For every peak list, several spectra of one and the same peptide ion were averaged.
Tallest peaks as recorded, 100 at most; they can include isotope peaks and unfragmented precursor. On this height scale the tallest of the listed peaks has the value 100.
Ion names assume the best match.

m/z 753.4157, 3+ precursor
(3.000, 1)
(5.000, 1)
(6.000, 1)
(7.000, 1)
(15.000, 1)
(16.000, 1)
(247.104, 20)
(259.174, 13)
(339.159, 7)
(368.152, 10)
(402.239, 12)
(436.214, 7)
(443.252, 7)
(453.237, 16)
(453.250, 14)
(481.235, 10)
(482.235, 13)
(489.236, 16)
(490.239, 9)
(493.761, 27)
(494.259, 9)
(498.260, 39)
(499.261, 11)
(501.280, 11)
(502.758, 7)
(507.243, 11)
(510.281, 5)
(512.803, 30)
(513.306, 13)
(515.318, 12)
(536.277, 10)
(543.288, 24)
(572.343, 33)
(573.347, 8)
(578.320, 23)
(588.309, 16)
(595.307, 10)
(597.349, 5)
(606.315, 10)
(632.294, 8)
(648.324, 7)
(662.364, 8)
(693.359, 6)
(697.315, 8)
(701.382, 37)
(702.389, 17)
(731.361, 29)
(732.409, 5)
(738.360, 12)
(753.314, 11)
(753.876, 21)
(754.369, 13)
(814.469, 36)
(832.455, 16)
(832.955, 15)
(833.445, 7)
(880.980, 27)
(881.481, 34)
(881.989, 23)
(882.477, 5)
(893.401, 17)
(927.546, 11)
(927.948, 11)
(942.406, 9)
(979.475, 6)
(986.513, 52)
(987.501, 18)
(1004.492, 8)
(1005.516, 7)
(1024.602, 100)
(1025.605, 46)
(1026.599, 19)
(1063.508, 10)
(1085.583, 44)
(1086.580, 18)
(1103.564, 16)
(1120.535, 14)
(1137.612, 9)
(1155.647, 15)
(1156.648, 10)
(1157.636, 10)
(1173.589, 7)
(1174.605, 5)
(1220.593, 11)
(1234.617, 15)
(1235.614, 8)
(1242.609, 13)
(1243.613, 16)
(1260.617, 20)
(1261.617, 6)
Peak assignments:
402.239,y4
515.318,y5
572.343,y6
701.382,y7
814.469,y8
927.546,y9
1024.602,y10
512.803,y10(2+)
1155.647,y11
578.320,y11(2+)
832.455,y16(2+)
880.980,y17(2+)
498.260,b5
595.307,b6
1004.492,b10
1103.564,b11
1234.617,b12
1137.612,y11-H2O
662.364,y13-H2O(2+)
368.152,b4-NH3
481.235,b5-NH3
507.243,int(PPPQS)
510.281,int(PLLEG)
606.315,int(PPPQSV)
499.261,b5 isotope
513.306,y10(2+) isotope
573.347,y6 isotope
702.389,y7 isotope
832.955,y16(2+) isotope
833.445,y16(2+) 2nd isotope
881.481,y17(2+) isotope
881.989,y17(2+) 2nd isotope
882.477,y17(2+) 3rd isotope
1025.605,y10 isotope
1026.599,y10 2nd isotope
1156.648,y11 isotope
1157.636,y11 2nd isotope
1235.614,b12 isotope
ID: VGNNLPPPQSVMPLLEGLGIGR
Confidence: very strong
Calculated mass: 2257.2253 Da

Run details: The sample is from Zea mays. Fragmented by CID.